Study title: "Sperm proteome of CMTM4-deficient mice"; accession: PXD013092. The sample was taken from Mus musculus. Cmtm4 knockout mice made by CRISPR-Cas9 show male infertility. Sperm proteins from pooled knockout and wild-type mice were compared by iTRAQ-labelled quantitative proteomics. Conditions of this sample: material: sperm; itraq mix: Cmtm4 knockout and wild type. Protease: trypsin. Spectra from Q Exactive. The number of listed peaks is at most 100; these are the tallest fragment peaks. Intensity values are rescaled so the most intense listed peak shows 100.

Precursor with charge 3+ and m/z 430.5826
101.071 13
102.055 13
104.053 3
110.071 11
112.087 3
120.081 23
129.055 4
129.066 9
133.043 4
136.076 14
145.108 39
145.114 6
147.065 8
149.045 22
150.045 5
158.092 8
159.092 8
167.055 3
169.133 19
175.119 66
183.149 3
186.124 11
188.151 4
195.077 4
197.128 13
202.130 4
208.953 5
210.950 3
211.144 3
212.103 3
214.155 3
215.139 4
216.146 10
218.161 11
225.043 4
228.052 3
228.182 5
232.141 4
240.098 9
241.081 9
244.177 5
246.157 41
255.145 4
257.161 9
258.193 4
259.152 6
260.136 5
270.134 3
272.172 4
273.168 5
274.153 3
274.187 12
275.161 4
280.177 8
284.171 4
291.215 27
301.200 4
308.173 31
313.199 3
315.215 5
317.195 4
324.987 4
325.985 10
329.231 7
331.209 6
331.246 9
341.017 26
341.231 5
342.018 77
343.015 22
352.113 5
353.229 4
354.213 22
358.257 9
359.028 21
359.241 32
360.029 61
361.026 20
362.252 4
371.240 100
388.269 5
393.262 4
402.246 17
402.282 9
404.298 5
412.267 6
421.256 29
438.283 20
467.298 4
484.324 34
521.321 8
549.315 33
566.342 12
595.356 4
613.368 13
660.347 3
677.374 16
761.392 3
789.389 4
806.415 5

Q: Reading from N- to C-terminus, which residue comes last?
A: Arginine [R].

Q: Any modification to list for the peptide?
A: Yes, it is modified: an iTRAQ 4-plex tag on the N-terminus.

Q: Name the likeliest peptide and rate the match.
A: (itraq4)-YLQQELPVR (firm)

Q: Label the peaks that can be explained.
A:
ion	m/z
Q immonium	101.071
E immonium	102.055
R-NH3 immonium	112.087
Y immonium	136.076
intact tag	145.108
y1-NH3	158.092
y1	175.119
y3++	186.124
y2-NH3	257.161
y2	274.187
a1	280.177
b1	308.173
y3-H2O	353.229
y3-NH3	354.213
y3	371.240
a2	393.262
b2	421.256
y4-NH3	467.298
y4	484.324
a3	521.321
b3	549.315
y5-H2O	595.356
y5	613.368
b4-NH3	660.347
b4	677.374
b5-NH3	789.389
b5	806.415